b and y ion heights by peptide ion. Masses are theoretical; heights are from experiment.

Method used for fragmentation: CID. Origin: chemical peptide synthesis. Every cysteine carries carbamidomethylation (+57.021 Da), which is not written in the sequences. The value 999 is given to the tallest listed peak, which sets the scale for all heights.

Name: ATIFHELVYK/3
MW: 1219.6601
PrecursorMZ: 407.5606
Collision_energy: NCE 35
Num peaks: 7
173.092 125 b2
310.176 10 y2
350.177 52 b6 2+
394.719 42 y6 2+
468.253 229 y7 2+
524.795 999 y8 2+
575.319 135 y9 2+

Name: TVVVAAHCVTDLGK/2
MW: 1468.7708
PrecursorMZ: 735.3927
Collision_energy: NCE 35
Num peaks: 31
300.192 150 b3
317.218 270 y3
399.260 60 b4
432.245 120 y4
465.229 50 y8 2+
469.250 20 b9 2+
470.297 60 b5
500.748 60 y9 2+
533.293 230 y5
536.266 160 y10 2+
541.334 60 b6
577.287 30 b11 2+
585.800 500 y11 2+
632.361 180 y6
633.829 30 b12 2+
635.335 999 y12 2+
662.340 30 b13 2+
678.393 190 b7
684.869 60 y13 2+
792.392 440 y7
838.424 170 b8
929.451 809 y8
937.492 250 b9
1000.488 679 y9
1038.540 90 b10
1071.525 729 y10
1153.567 579 b11
1170.594 320 y11
1266.651 310 b12
1269.662 160 y12
1323.673 180 b13

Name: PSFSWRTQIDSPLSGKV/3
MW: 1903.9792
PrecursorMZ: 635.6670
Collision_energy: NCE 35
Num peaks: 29
303.203 15 y3
332.160 15 b3
390.235 31 y4
419.193 31 b4
495.743 61 b8 2+
522.290 15 y10 2+
552.285 77 b9 2+
572.814 31 y11 2+
600.372 92 y6
605.272 31 b5
609.799 108 b10 2+
650.865 61 y12 2+
653.315 46 b11 2+
687.404 154 y7
701.841 31 b12 2+
743.904 246 y13 2+
758.383 92 b13 2+
761.373 31 b6
787.420 492 y14 2+
801.899 46 b14 2+
802.430 138 y8
830.410 108 b15 2+
860.954 999 y15 2+
862.421 200 b7
894.457 123 b16 2+
904.471 676 y16 2+
915.515 46 y9
990.479 15 b8
1218.590 15 b10

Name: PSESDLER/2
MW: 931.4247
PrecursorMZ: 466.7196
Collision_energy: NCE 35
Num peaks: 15
175.119 155 y1
185.092 268 b2
304.162 103 y2
314.135 93 b3
374.677 41 y6 2+
401.167 103 b4
417.246 474 y3
418.193 82 y7 2+
516.194 288 b5
532.273 185 y4
619.305 587 y5
629.278 21 b6
748.347 999 y6
758.320 93 b7
835.379 937 y7

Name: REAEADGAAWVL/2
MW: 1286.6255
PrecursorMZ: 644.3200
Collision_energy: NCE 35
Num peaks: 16
231.170 60 y2
286.151 30 b2
357.188 20 b3
417.250 30 y3
436.199 10 b9 2+
486.231 30 b4
488.287 10 y4
529.239 450 b10 2+
557.268 20 b5
559.324 20 y5
578.773 999 b11 2+
616.345 160 y6
672.295 20 b6
800.353 60 b8
871.390 140 b9
1057.470 220 b10